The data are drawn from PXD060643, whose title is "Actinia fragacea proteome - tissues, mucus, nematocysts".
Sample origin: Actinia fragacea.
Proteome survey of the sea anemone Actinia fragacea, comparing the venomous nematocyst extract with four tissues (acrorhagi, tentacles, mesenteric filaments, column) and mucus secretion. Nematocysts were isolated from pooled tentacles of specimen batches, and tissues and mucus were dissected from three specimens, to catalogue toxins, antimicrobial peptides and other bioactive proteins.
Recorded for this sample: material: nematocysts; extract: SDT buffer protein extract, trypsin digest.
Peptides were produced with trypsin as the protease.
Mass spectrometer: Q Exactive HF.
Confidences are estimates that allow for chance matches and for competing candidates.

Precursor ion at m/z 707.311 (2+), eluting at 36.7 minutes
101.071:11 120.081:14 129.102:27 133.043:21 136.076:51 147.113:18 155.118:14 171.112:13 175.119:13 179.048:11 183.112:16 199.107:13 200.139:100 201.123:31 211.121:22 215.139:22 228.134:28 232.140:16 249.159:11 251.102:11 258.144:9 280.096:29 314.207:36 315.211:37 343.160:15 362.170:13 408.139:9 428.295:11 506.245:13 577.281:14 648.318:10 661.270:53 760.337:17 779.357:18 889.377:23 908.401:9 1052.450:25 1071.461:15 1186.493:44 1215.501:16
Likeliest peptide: TPYYEVPGC[Carbamidomethyl]DGR 0.99
Modified residues: carbamidomethylation on C9
Formula: C61H88N16O21S
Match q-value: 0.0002
Order taken from the database: T1-P2, P7-D10
Ions assigned:
133.04 → Imm-C(cam)
136.08 → Imm-Y
171.11 → a(2)
175.12 → y(1)
199.11 → b(2)
232.14 → y(2)
362.17 → b(3)
661.27 → y(6)
760.34 → y(7)
889.38 → y(8)
1052.45 → y(9)
1215.50 → y(10)